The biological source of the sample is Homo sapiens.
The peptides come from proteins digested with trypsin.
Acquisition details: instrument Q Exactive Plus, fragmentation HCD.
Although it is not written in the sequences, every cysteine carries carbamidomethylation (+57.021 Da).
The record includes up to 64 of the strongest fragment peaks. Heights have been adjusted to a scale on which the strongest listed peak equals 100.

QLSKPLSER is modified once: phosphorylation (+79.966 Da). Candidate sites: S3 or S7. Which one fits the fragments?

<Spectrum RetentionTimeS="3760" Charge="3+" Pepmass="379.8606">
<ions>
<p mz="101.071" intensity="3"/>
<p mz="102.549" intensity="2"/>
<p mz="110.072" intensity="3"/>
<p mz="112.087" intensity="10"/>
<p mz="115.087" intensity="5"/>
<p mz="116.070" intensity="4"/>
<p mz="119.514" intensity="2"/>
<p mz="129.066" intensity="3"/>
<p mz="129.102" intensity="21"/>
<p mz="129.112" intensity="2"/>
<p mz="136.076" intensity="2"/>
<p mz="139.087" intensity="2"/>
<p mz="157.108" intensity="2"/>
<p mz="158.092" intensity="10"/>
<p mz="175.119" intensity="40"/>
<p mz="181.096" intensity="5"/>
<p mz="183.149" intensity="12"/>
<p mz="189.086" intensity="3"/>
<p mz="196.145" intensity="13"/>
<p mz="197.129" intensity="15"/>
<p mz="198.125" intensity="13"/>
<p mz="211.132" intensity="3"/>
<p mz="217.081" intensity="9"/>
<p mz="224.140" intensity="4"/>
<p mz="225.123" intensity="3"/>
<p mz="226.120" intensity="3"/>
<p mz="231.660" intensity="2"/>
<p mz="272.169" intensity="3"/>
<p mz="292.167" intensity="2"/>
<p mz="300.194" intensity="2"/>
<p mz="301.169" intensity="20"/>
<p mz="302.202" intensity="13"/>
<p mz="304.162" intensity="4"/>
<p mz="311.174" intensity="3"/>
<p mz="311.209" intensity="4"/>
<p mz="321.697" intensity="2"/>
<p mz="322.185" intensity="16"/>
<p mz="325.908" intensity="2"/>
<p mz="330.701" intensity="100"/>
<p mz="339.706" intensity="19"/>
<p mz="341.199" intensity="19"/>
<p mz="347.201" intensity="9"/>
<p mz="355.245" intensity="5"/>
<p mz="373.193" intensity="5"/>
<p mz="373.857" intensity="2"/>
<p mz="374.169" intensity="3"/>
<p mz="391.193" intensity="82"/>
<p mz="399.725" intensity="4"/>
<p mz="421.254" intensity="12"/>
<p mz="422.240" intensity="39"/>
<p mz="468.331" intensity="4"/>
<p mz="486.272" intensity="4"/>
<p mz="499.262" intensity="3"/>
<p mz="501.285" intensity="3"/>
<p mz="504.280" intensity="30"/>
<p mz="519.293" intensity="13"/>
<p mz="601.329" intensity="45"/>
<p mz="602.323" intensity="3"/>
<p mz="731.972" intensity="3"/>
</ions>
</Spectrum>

With the modification at S3, the peptide reads QLS(+79.97)KPLSER. Ion(s) y3 at 391.193, y4 at 504.280 and y5 at 601.329: match for S3, no match for S7.

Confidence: 0.99
Ion assignments: 101.071 [a1], 112.087 [imm(R-17)], 157.108 [y1-18], 158.092 [y1-17], 175.119 [y1], 224.140 [b2-18], 225.123 [b2-17], 292.167 [y5-18^2+], 301.169 [y5^2+], 304.162 [y2], 311.174 [b3-98], 347.201 [parent-98^3+], 373.857 [parent-18^3+], 374.169 [y3-17], 391.193 [y3], 399.725 [y7-98^2+], 486.272 [y4-18], 504.280 [y4], 601.329 [y5]